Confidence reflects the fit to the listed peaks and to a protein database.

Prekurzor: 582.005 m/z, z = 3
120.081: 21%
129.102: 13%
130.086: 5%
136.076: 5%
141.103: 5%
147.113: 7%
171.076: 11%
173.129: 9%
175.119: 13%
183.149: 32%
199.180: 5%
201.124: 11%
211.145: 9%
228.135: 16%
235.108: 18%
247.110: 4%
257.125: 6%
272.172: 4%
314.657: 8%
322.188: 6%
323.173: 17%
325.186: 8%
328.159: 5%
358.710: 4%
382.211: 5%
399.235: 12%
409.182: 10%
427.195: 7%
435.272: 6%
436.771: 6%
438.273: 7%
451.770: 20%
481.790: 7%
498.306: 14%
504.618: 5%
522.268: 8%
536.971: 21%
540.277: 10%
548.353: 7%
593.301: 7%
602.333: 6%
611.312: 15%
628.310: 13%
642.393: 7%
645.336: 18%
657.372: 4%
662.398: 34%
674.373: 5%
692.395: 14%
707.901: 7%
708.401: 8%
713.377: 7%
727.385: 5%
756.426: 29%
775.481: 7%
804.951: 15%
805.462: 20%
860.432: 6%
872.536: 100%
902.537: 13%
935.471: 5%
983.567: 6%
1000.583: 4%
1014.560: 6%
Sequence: VQK(carb)VM(ox)VQPINLIFR (fairly high); alternatively (carb)-VQKVM(ox)VQPINLIFR (very low)
Localization is not certain.
PTMs: carbamylation on K3 and oxidation on M5
Chemical formula: C79H134N22O20S
Calculated mass: 1742.9865 Da
Matched intensity: 51%
Protein: Small nuclear ribonucleoprotein E (SNRPE, P62304)
Residues: 10-23
Neutral mass: 1742.993 Da
Residues the ladder does not order: V1-Q2
Peak assignments, assuming the first:
120.081 F immonium
175.119 y1
183.149 internal PI-CO
211.145 internal PI
228.135 b2
247.110 internal VM(ox)
314.657 b5-NH3²⁺
322.188 y2
323.173 b5²⁺
325.186 internal VQP
382.211 b3-NH3
399.235 b3
435.272 y3
436.771 y7²⁺
438.273 internal VQPI
498.306 b4
548.353 y4
628.310 b5-NH3
645.336 b5
662.398 y5
727.385 b6-NH3
775.481 y6
872.536 y7
983.567 y8-NH3
1000.583 y8

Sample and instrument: Sample: Homo sapiens. Sample conditions: treatment: bait: biotinylated LINC00955 RNA probe. The proteins were cleaved with trypsin. MS/MS on Q Exactive HF, fragmentation by HCD.